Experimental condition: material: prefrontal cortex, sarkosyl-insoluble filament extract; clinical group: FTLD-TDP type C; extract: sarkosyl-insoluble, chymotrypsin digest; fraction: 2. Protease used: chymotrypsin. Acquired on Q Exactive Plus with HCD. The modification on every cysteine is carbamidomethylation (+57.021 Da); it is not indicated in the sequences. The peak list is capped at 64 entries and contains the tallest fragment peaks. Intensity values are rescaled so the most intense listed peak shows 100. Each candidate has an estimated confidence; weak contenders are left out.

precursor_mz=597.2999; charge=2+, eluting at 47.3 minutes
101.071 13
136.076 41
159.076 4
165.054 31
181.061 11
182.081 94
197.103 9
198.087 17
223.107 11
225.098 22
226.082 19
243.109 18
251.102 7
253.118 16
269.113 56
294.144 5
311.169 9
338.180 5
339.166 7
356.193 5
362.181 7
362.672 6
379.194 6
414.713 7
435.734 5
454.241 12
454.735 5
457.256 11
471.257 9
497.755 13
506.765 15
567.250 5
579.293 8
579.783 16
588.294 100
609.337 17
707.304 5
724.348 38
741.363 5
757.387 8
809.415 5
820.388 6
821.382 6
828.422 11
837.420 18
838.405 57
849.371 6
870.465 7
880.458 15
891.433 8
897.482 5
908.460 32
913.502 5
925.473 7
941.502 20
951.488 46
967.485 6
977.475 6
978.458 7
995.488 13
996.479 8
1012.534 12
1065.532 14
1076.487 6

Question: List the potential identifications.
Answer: QNLNDRLASY
Est. probability: 99%
Next best: none in contention

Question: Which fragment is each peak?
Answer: 101.07 [a1], 136.08 [immonium Y], 159.08 [internal-AS], 182.08 [y1], 225.10 [b2-H2O], 226.08 [b2-NH3], 243.11 [b2], 251.10 [y2-H2O], 269.11 [y2], 338.18 [b3-H2O], 339.17 [b3-NH3], 356.19 [b3], 362.18 [b6-H2O(2+)], 362.67 [b6-NH3(2+)], 454.24 [b8-H2O(2+)], 454.74 [b8-NH3(2+)], 497.76 [b9-H2O(2+)], 506.77 [b9(2+)], 567.25 [b5-H2O], 588.29 [precursor-H2O(2+)], 609.34 [y5], 741.36 [b6], 820.39 [y7-H2O], 821.38 [y7-NH3], 837.42 [b7-NH3], 838.41 [y7], 908.46 [b8-NH3], 951.49 [y8], 995.49 [b9-NH3], 1065.53 [y9]

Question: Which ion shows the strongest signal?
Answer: Ion precursor-H2O(2+) is the peak at m/z 588.294: the whole peptide after loss of water.

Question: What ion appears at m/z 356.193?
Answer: Identity of m/z 356.193: b3 - the first 3 residues (QNL), charge 1+.

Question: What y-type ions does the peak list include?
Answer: y1, y2, y5, y7, y8 and y9.

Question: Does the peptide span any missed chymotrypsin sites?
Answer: 2 in total, after L3 and L7.